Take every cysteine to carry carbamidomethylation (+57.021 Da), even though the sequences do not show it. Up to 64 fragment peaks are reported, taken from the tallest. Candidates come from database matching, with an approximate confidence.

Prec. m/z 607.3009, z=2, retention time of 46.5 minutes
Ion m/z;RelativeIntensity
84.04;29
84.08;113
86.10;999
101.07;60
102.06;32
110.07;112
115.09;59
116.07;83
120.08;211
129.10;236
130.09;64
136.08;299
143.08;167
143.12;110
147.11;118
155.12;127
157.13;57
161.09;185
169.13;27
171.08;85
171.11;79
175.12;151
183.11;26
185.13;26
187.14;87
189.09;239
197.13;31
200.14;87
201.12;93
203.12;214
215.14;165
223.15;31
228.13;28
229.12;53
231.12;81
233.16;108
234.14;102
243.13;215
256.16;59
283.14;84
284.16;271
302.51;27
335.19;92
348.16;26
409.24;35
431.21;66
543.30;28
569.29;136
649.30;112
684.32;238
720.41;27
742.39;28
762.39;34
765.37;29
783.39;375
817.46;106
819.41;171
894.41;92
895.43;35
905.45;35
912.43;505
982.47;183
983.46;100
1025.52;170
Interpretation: STIEVDSFTSK 0.99
Elemental formula: C52H84N12O21
Calculated mass: 1212.5874 Da
Backbone bonds with an ion: 8 of 10
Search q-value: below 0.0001
Species: Nasonia vitripennis
Annotated peaks: 84.04 is immonium E-H2O, 84.08 is immonium K-NH3, 86.10 is immonium L/I, 102.06 is immonium E, 120.08 is immonium F, 129.10 is y1-H2O, 130.09 is y1-NH3, 147.11 is y1, 161.09 is a2, 171.08 is b2-H2O, 187.14 is internal TI-CO, 189.09 is b2, 197.13 is internal TI-H2O, 201.12 is internal EV-CO, 215.14 is internal TI, 229.12 is internal EV, 234.14 is y2, 243.13 is internal IE, 284.16 is b3-H2O, 335.19 is y3, 431.21 is b4, 569.29 is y5, 684.32 is y6, 765.37 is y7-H2O, 783.39 is y7, 894.41 is y8-H2O, 912.43 is y8, 1025.52 is y9

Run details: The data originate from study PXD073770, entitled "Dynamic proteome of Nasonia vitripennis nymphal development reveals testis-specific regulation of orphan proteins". The sample was taken from Nasonia vitripennis. Digestion enzyme: trypsin. The mass spectrometer used for acquisition was Q Exactive HF.